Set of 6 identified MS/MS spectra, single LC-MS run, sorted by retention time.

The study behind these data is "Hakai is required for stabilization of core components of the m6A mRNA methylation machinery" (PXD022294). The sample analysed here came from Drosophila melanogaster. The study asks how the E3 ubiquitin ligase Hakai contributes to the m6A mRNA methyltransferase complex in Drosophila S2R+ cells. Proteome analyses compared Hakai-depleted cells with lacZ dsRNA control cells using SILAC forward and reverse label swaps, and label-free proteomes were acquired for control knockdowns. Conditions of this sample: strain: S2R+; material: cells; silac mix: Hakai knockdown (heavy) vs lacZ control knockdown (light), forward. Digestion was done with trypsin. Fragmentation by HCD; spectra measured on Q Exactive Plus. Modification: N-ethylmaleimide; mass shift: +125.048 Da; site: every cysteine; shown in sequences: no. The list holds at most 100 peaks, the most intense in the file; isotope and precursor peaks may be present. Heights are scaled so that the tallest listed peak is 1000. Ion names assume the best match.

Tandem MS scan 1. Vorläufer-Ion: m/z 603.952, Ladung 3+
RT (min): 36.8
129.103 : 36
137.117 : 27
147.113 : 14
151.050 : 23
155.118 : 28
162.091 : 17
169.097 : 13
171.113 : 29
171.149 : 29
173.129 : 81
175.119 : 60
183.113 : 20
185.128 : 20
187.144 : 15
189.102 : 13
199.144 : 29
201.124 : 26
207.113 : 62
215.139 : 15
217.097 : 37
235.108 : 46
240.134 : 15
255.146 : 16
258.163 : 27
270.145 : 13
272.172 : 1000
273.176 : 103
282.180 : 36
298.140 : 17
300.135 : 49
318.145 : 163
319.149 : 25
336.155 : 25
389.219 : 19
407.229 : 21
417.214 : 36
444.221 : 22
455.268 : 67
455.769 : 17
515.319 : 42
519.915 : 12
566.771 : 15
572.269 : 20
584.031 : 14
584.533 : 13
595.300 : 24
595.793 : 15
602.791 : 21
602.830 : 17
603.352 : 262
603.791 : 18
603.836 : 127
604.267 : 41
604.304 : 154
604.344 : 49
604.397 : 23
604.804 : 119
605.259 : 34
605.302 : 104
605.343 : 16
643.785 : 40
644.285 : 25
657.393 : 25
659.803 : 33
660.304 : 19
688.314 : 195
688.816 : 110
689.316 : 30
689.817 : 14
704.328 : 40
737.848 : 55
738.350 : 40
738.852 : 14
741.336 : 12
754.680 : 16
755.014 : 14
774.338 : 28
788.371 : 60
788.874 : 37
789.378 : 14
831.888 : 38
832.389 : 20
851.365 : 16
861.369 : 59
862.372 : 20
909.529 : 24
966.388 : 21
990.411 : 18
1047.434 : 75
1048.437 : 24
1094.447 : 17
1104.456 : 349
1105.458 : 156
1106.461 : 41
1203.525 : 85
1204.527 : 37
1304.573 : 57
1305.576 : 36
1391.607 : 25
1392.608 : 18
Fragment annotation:
m/z 175.119: y1
m/z 272.172: y2
m/z 566.771: y11++
m/z 659.803: y13++
m/z 688.314: y14++
m/z 737.848: y15++
m/z 788.371: y16++
m/z 831.888: y17++
m/z 235.108: b2
m/z 336.155: b3
m/z 255.146: y2-NH3
m/z 217.097: b2-H2O
m/z 318.145: b3-H2O
m/z 417.214: b4-H2O
m/z 207.113: a2
m/z 173.129: int. TV-CO
m/z 183.113: int. TV-H2O
m/z 201.124: int. TV
m/z 444.221: int. DTAR
m/z 273.176: y2 isotope
m/z 319.149: b3-H2O isotope
m/z 660.304: y13++ isotope
m/z 688.816: y14++ isotope
m/z 689.316: y14++ 2nd isotope
m/z 689.817: y14++ 3rd isotope
m/z 738.350: y15++ isotope
m/z 738.852: y15++ 2nd isotope
m/z 788.874: y16++ isotope
m/z 789.378: y16++ 2nd isotope
m/z 832.389: y17++ isotope
Leading candidate: FSTVGGESGSADTARDPR (fairly confident, 90%)
Cleavages seen: 8 of 17; Taxon: Drosophila melanogaster

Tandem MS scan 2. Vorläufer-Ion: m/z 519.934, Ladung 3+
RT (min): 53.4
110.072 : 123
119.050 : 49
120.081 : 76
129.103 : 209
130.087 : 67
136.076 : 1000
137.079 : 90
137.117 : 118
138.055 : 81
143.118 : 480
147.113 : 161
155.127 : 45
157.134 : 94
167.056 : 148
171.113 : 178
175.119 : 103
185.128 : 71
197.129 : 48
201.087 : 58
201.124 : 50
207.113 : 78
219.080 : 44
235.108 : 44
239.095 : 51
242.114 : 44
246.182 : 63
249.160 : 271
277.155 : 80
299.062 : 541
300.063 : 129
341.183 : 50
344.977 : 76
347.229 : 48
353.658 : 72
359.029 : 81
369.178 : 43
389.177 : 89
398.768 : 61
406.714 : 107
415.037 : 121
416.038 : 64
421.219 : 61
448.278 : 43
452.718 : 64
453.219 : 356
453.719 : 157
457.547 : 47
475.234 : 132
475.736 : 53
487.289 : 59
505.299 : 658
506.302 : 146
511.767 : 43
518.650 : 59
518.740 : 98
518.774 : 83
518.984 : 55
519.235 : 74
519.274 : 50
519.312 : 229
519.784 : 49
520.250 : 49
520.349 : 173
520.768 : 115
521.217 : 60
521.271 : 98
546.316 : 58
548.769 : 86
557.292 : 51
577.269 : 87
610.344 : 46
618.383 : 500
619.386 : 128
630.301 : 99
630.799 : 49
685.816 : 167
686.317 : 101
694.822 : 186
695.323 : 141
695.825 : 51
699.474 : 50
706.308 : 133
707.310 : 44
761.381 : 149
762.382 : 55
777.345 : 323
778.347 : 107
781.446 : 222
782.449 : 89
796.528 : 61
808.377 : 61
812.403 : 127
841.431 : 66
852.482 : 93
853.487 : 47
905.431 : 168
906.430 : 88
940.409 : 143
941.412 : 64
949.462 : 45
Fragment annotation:
m/z 147.113: y1
m/z 246.182: y2
m/z 347.229: y3
m/z 448.278: y4
m/z 505.299: y5
m/z 618.383: y6
m/z 781.446: y7
m/z 852.482: y8
m/z 577.269: b5
m/z 706.308: b6
m/z 353.658: b6++
m/z 777.345: b7
m/z 389.177: b7++
m/z 940.409: b8
m/z 129.103: y1-H2O
m/z 130.087: y1-NH3
m/z 487.289: y5-H2O
m/z 341.183: b3-CH4SO
m/z 136.076: Imm-Y
m/z 137.079: Imm-Y isotope
m/z 506.302: y5 isotope
m/z 619.386: y6 isotope
m/z 707.310: b6 isotope
m/z 778.347: b7 isotope
m/z 782.449: y7 isotope
m/z 853.487: y8 isotope
m/z 941.412: b8 isotope
Leading candidate: M(+15.99)KETAEAYLGTTVK (confident, 99%)
Cleavages seen: 9 of 13; Taxon: Drosophila melanogaster

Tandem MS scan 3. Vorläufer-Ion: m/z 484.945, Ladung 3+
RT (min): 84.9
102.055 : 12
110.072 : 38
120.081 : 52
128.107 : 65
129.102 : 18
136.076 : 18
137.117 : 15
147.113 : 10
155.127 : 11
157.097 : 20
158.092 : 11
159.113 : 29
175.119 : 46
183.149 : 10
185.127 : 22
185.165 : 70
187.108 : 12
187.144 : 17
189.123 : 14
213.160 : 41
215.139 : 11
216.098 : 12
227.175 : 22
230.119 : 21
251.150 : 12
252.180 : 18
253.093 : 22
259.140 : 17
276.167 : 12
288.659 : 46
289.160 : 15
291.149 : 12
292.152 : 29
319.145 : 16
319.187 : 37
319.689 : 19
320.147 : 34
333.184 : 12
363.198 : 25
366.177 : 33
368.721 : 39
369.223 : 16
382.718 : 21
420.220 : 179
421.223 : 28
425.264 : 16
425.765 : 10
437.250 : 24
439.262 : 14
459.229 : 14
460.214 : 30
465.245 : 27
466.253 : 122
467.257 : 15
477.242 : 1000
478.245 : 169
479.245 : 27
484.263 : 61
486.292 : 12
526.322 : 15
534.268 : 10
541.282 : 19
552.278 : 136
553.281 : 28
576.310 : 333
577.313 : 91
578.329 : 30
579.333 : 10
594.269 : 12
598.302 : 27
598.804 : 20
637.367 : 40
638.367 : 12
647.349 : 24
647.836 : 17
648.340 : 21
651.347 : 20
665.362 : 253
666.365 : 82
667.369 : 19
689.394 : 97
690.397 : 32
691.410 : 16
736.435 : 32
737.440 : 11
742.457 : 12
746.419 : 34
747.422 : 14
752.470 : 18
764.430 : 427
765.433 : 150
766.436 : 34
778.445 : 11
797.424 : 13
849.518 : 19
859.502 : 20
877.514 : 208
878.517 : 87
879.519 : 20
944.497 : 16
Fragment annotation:
m/z 175.119: y1
m/z 276.167: y2
m/z 363.198: y3
m/z 420.220: y4
m/z 477.242: y5
m/z 576.310: y6
m/z 288.659: y6++
m/z 689.394: y7
m/z 187.108: b2
m/z 437.250: b4
m/z 552.278: b5
m/z 665.362: b6
m/z 333.184: b6++
m/z 764.430: b7
m/z 382.718: b7++
m/z 877.514: b8
m/z 439.262: b8++
m/z 158.092: y1-NH3
m/z 259.140: y2-NH3
m/z 459.229: y5-H2O
m/z 460.214: y5-NH3
m/z 230.119: y5-H2O++
m/z 534.268: b5-H2O
m/z 647.349: b6-H2O
m/z 746.419: b7-H2O
m/z 859.502: b8-H2O
m/z 159.113: a2
m/z 637.367: a6
m/z 736.435: a7
m/z 849.518: a8
m/z 129.102: int. VG-CO
m/z 157.097: int. VG
m/z 185.165: int. VI-CO
m/z 213.160: int. VI
m/z 251.150: int. IH
m/z 253.093: int. HD
m/z 366.177: int. IHD
m/z 465.245: int. VIHD
m/z 110.072: Imm-H
m/z 289.160: y6++ isotope
m/z 421.223: y4 isotope
m/z 478.245: y5 isotope
m/z 479.245: y5 2nd isotope
m/z 553.281: b5 isotope
m/z 577.313: y6 isotope
m/z 638.367: a6 isotope
m/z 666.365: b6 isotope
m/z 667.369: b6 2nd isotope
m/z 690.397: y7 isotope
m/z 737.440: a7 isotope
m/z 747.422: b7-H2O isotope
m/z 765.433: b7 isotope
m/z 766.436: b7 2nd isotope
m/z 878.517: b8 isotope
m/z 879.519: b8 2nd isotope
Leading candidate: SVIHDIVLVGGSTR (confident, 99%)
Cleavages seen: 11 of 13; Taxon: Drosophila melanogaster

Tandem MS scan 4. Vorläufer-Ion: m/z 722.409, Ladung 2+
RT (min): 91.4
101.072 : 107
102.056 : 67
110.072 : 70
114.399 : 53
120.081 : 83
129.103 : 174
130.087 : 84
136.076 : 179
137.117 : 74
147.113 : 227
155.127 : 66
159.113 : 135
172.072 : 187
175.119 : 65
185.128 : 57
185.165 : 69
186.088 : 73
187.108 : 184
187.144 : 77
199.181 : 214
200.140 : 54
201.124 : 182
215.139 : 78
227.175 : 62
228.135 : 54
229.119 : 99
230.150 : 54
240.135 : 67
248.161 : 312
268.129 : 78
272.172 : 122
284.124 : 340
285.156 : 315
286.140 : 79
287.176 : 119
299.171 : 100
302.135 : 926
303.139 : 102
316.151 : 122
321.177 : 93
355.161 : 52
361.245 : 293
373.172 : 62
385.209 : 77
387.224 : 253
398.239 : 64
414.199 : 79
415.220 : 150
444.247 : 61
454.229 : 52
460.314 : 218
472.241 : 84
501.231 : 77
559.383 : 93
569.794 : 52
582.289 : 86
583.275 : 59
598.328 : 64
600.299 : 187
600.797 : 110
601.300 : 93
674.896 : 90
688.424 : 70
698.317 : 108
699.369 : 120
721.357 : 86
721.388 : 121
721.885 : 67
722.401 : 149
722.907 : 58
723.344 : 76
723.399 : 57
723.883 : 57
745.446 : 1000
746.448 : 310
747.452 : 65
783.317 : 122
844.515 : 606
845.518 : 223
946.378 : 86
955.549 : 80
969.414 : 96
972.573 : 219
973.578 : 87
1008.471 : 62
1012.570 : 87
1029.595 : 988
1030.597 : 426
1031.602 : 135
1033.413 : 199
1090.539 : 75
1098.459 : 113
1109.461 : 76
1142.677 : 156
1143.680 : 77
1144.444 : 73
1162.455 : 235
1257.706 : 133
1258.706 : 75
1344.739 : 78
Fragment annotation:
m/z 147.113: y1
m/z 248.161: y2
m/z 361.245: y3
m/z 460.314: y4
m/z 559.383: y5
m/z 688.424: y6
m/z 745.446: y7
m/z 844.515: y8
m/z 972.573: y9
m/z 1029.595: y10
m/z 1142.677: y11
m/z 1257.706: y12
m/z 1344.739: y13
m/z 187.108: b2
m/z 302.135: b3
m/z 415.220: b4
m/z 472.241: b5
m/z 600.299: b6
m/z 699.369: b7
m/z 129.103: y1-H2O
m/z 130.087: y1-NH3
m/z 230.150: y2-H2O
m/z 955.549: y9-NH3
m/z 1012.570: y10-NH3
m/z 284.124: b3-H2O
m/z 454.229: b5-H2O
m/z 582.289: b6-H2O
m/z 583.275: b6-NH3
m/z 159.113: a2
m/z 387.224: a4
m/z 444.247: a5
m/z 186.088: int. GQ
m/z 187.144: int. IT-CO
m/z 200.140: int. QV-CO
m/z 201.124: int. DL-CO
m/z 215.139: int. IT
m/z 228.135: int. QV
m/z 229.119: int. DL
m/z 285.156: int. GQV
m/z 286.140: int. DLG
m/z 299.171: int. LGQ
m/z 316.151: int. SDL
m/z 373.172: int. SDLG
m/z 385.209: int. VGEV
m/z 398.239: int. LGQV
m/z 414.199: int. DLGQ
m/z 101.072: Imm-Q
m/z 102.056: Imm-E
m/z 303.139: b3 isotope
m/z 601.300: b6 isotope
m/z 746.448: y7 isotope
m/z 747.452: y7 2nd isotope
m/z 845.518: y8 isotope
m/z 973.578: y9 isotope
m/z 1030.597: y10 isotope
m/z 1031.602: y10 2nd isotope
m/z 1143.680: y11 isotope
m/z 1258.706: y12 isotope
Leading candidate: VSDLGQVGEVVITK (confident, 99%)
Cleavages seen: 13 of 13; Taxon: Drosophila melanogaster

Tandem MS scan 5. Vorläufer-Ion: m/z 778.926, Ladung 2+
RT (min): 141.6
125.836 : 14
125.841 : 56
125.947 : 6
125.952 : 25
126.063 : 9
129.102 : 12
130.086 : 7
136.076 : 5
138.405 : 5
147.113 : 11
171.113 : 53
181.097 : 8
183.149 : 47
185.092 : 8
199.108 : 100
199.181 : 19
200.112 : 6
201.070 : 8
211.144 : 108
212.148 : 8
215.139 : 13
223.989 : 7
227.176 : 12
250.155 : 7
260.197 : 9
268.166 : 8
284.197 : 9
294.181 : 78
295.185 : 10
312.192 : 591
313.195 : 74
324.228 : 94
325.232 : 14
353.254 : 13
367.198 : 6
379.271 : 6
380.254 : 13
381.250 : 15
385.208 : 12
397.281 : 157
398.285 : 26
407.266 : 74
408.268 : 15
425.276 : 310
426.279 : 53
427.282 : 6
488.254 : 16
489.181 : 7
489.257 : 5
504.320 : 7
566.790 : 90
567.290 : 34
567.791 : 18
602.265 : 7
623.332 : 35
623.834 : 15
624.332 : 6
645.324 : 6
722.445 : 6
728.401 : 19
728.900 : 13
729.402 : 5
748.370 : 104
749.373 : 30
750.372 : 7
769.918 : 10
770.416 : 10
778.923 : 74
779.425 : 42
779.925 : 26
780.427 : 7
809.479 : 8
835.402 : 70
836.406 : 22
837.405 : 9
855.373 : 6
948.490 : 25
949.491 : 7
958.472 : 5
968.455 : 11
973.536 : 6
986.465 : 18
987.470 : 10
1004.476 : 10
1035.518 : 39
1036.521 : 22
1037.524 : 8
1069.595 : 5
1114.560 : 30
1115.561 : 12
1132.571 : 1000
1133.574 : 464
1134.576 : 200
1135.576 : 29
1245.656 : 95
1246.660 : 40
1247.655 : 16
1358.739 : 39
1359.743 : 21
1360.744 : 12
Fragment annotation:
m/z 147.113: y1
m/z 260.197: y2
m/z 488.254: y3
m/z 748.370: y5
m/z 835.402: y6
m/z 948.490: y7
m/z 1035.518: y8
m/z 1132.571: y9
m/z 566.790: y9++
m/z 1245.656: y10
m/z 623.332: y10++
m/z 1358.739: y11
m/z 728.401: y12++
m/z 199.108: b2
m/z 312.192: b3
m/z 425.276: b4
m/z 722.445: b7
m/z 809.479: b8
m/z 1069.595: b10
m/z 129.102: y1-H2O
m/z 130.086: y1-NH3
m/z 1114.560: y9-H2O
m/z 181.097: b2-H2O
m/z 294.181: b3-H2O
m/z 407.266: b4-H2O
m/z 504.320: b5-H2O
m/z 171.113: a2
m/z 284.197: a3
m/z 397.281: a4
m/z 769.918: prec-H2O++
m/z 778.923: prec++
m/z 183.149: int. PL-CO
m/z 185.092: int. PS
m/z 199.181: int. LL-CO
m/z 211.144: int. PL
m/z 227.176: int. LL
m/z 324.228: int. PLL
m/z 385.208: int. PSLS
m/z 489.181: int. PYC
m/z 602.265: int. PYCL
m/z 645.324: int. PSLSPY
m/z 136.076: Imm-Y
m/z 200.112: b2 isotope
m/z 212.148: int. PL isotope
m/z 295.185: b3-H2O isotope
m/z 313.195: b3 isotope
m/z 325.232: int. PLL isotope
m/z 398.285: a4 isotope
m/z 408.268: b4-H2O isotope
m/z 426.279: b4 isotope
m/z 427.282: b4 2nd isotope
m/z 489.257: y3 isotope
m/z 567.290: y9++ isotope
m/z 567.791: y9++ 2nd isotope
m/z 623.834: y10++ isotope
m/z 624.332: y10++ 2nd isotope
m/z 728.900: y12++ isotope
m/z 729.402: y12++ 2nd isotope
m/z 749.373: y5 isotope
m/z 750.372: y5 2nd isotope
m/z 770.416: prec-H2O++ isotope
m/z 779.425: prec++ isotope
m/z 779.925: prec++ 2nd isotope
m/z 780.427: prec++ 3rd isotope
m/z 836.406: y6 isotope
m/z 837.405: y6 2nd isotope
m/z 949.491: y7 isotope
m/z 1036.521: y8 isotope
m/z 1037.524: y8 2nd isotope
m/z 1115.561: y9-H2O isotope
m/z 1133.574: y9 isotope
m/z 1134.576: y9 2nd isotope
m/z 1135.576: y9 3rd isotope
m/z 1246.660: y10 isotope
m/z 1247.655: y10 2nd isotope
m/z 1359.743: y11 isotope
m/z 1360.744: y11 2nd isotope
Leading candidate: TPLLPSLSPYCLK (confident, 99%)
Cleavages seen: 11 of 12; Taxon: Drosophila melanogaster

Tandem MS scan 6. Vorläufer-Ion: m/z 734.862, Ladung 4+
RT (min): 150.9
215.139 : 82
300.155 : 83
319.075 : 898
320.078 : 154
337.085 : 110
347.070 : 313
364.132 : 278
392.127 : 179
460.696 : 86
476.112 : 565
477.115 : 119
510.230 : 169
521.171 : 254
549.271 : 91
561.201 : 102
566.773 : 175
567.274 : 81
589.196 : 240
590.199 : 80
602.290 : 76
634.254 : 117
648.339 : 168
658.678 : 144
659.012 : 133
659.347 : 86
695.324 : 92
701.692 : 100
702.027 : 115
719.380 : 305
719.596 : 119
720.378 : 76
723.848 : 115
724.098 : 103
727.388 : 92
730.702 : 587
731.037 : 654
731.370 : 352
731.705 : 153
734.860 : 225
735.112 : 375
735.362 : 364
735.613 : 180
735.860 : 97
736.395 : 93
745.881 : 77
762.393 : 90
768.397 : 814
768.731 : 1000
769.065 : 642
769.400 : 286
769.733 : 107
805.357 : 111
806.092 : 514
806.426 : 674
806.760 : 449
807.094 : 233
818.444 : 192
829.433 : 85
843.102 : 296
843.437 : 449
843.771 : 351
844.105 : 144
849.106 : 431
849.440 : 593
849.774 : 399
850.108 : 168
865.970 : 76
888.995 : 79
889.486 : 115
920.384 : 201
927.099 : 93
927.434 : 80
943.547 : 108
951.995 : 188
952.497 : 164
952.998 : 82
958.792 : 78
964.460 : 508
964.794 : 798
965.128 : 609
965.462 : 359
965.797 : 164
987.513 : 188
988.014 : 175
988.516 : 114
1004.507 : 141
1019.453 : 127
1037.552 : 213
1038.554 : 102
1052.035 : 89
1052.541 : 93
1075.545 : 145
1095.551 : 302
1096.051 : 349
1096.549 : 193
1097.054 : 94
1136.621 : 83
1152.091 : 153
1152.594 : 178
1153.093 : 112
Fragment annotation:
m/z 1037.552: y8
m/z 1136.621: y9
m/z 865.970: y14++
m/z 951.995: y16++
m/z 987.513: y17++
m/z 658.678: y17+++
m/z 1052.035: y18++
m/z 701.692: y18+++
m/z 1095.551: y19++
m/z 730.702: y19+++
m/z 1152.091: y20++
m/z 768.397: y20+++
m/z 806.092: y21+++
m/z 849.106: y22+++
m/z 392.127: b2
m/z 521.171: b3
m/z 634.254: b4
m/z 364.132: a2
m/z 734.860: prec++++
m/z 659.012: y17+++ isotope
m/z 659.347: y17+++ 2nd isotope
m/z 702.027: y18+++ isotope
m/z 731.037: y19+++ isotope
m/z 731.370: y19+++ 2nd isotope
m/z 731.705: y19+++ 3rd isotope
m/z 735.112: prec++++ isotope
m/z 735.362: prec++++ 2nd isotope
m/z 735.613: prec++++ 3rd isotope
m/z 768.731: y20+++ isotope
m/z 769.065: y20+++ 2nd isotope
m/z 769.400: y20+++ 3rd isotope
m/z 806.426: y21+++ isotope
m/z 806.760: y21+++ 2nd isotope
m/z 807.094: y21+++ 3rd isotope
m/z 849.440: y22+++ isotope
m/z 849.774: y22+++ 2nd isotope
m/z 850.108: y22+++ 3rd isotope
m/z 952.497: y16++ isotope
m/z 952.998: y16++ 2nd isotope
m/z 988.014: y17++ isotope
m/z 988.516: y17++ 2nd isotope
m/z 1038.554: y8 isotope
m/z 1052.541: y18++ isotope
m/z 1096.051: y19++ isotope
m/z 1096.549: y19++ 2nd isotope
m/z 1097.054: y19++ 3rd isotope
m/z 1152.594: y20++ isotope
m/z 1153.093: y20++ 2nd isotope
Leading candidate: CYEILSEAGDKISEHVDEYKEILK (confident, 99%)
Cleavages seen: 10 of 23; Taxon: Drosophila melanogaster